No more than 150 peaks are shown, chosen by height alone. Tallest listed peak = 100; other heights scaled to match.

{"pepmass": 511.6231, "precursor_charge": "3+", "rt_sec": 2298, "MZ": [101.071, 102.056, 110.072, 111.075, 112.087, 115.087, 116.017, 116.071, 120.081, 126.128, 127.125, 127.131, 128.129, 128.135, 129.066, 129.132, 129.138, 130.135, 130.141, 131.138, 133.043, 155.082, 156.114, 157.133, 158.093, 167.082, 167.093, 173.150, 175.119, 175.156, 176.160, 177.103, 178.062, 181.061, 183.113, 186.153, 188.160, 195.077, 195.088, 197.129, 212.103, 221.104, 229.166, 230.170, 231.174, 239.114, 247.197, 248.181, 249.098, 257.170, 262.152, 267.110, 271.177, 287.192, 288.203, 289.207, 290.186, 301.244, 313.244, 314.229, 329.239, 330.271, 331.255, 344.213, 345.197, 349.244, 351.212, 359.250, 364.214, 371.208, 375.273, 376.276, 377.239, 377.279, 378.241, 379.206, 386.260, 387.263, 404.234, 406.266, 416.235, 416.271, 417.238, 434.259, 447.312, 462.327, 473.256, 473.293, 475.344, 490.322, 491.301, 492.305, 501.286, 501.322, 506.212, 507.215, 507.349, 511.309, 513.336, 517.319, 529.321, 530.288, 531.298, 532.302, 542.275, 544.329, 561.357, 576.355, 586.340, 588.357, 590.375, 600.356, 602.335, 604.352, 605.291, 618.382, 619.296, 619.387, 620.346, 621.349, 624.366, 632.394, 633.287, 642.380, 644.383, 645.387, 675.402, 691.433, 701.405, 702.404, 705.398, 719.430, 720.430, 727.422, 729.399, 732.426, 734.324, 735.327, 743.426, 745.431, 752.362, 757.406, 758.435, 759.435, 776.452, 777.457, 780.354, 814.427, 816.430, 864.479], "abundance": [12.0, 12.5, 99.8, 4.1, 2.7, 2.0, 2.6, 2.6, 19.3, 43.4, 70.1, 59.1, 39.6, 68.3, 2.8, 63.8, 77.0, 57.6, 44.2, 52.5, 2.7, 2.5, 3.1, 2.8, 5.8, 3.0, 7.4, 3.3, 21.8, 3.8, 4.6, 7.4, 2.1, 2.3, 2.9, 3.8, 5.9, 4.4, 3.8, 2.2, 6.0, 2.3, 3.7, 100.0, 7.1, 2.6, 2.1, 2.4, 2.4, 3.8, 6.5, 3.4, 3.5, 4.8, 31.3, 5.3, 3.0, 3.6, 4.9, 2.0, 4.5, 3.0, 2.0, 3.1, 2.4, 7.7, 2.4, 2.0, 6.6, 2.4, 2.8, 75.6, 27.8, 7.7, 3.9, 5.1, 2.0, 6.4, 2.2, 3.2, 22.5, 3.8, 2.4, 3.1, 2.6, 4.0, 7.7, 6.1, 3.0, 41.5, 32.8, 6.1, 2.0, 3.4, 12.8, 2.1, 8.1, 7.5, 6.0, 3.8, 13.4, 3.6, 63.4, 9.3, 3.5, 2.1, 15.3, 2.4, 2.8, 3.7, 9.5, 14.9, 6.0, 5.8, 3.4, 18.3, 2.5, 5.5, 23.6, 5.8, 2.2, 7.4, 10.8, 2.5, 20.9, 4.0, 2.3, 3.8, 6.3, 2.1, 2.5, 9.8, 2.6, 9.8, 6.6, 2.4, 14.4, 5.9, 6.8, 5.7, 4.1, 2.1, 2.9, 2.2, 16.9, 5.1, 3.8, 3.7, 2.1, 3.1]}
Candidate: [+229.1629]-FLQTGHEDK[+229.1629]
How sure: 99%
Modified residues: a TMT 6/10/11-plex tag on the N-terminus and a TMT 6/10/11-plex tag on K9; Chemical formula: C63[13C]8H111N15[15N]2O20; Calculated mass: 1531.8400 Da; Share of listed intensity explained: 65%; Backbone bonds with an ion: 8 of 8; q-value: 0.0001; Protein match: Starch-binding domain-containing protein 1 (Stbd1, Q8C7E7); Observed mass: 1531.847 Da; Order not shown by the fragments: none
Fragment annotation: 101.071 -> imm(Q); 102.056 -> imm(E); 110.072 -> imm(H); 111.075 -> imm(H) isotope; 120.081 -> imm(F); 126.128 -> reporter ion; 127.125 -> reporter ion; 127.131 -> reporter ion; 128.129 -> reporter ion; 128.135 -> reporter ion; 129.132 -> reporter ion; 129.138 -> reporter ion; 130.135 -> reporter ion; 130.141 -> reporter ion; 131.138 -> reporter ion; 230.170 -> whole tag; 231.174 -> whole tag isotope; 349.244 -> a1; 359.250 -> y1-NH3; 376.276 -> y1; 377.239 -> b1; 377.279 -> y1 isotope; 378.241 -> b1 isotope; 379.206 -> y4++; 462.327 -> a2; 473.293 -> y2-H2O; 490.322 -> b2; 491.301 -> y2; 492.305 -> y2 isotope; 602.335 -> y3-H2O; 618.382 -> b3; 619.387 -> b3 isotope; 620.346 -> y3; 621.349 -> y3 isotope; 691.433 -> a4; 719.430 -> b4; 720.430 -> b4 isotope; 757.406 -> y4; 758.435 -> b5-H2O; 759.435 -> b5-H2O isotope; 776.452 -> b5; 777.457 -> b5 isotope; 814.427 -> y5
Probably mixed in: [+229.1629]-ADIAESQVNK[+229.1629]/3 at m/z 511.63, with 416.235 -> b2; 529.321 -> b3; 600.356 -> b4; 729.399 -> b5; 816.430 -> b6

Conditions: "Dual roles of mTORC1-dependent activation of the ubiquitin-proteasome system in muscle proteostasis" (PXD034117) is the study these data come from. This one is from Mus musculus. Conditions of this sample: material: skeletal muscle. Protease for the digest: trypsin. Data were collected on Q Exactive HF.